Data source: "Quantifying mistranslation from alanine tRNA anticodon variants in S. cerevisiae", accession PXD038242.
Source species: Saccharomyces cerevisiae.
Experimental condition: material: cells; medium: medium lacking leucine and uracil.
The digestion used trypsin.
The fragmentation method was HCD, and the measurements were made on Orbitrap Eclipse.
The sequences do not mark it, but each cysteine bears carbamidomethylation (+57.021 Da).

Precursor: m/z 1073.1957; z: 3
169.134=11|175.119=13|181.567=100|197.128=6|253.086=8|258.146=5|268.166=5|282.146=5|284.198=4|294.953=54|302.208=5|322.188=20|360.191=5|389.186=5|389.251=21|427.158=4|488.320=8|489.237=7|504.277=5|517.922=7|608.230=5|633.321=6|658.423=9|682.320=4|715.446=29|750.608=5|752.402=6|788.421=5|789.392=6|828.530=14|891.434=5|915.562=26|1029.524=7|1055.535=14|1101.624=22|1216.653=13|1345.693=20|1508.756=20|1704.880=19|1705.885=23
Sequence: SSNSSYK[Acetyl]SMK[Acetyl]ESLPVYEDGESLGGIVTLR (confidence 40%)
Observed mass: 3216.565 Da
Fragment ions: 175.119 y_1, 258.146 SLG internal, 360.191 PVY internal, 389.186 K[Acetyl]SM internal, 389.251 y_3, 488.320 y_4, 489.237 PVYE internal, 608.230 b_6-18, 658.423 y_6, 715.446 y_7, 828.530 y_8, 915.562 y_9, 1101.624 y_11, 1216.653 y_12, 1345.693 y_13, 1508.756 y_14, 1704.880 y_16, 1705.885 y_16 isotope